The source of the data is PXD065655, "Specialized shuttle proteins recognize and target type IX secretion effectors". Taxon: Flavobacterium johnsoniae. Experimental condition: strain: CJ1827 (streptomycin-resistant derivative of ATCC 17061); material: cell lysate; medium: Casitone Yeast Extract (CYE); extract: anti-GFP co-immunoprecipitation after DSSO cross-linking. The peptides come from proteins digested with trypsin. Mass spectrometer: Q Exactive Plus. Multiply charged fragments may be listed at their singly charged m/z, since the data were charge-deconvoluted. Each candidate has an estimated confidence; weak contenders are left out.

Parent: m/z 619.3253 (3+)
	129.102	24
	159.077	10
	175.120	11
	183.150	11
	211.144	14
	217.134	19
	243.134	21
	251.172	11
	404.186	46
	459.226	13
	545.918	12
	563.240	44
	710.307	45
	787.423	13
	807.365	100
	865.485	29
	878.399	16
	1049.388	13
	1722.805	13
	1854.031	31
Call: IKIEFSFIAPFEGSDR - 90%
Modifications: none | Molecular formula: C87H130N20O25 | Calculated monoisotopic mass: 1854.9516 Da | Matched intensity: 63%
Ions assigned:
	129.102	24 none
	159.077	10 none
	175.120	11 y1
	183.150	11 none
	211.144	14 none
	217.134	19 none
	243.134	21 internal IE
	251.172	11 none
	404.186	46 y7^2
	459.226	13 none
	545.918	12 none
	563.240	44 y5
	710.307	45 y6
	787.423	13 none
	807.365	100 y7
	865.485	29 b7
	878.399	16 y8
	1049.388	13 none
	1722.805	13 none
	1854.031	31 none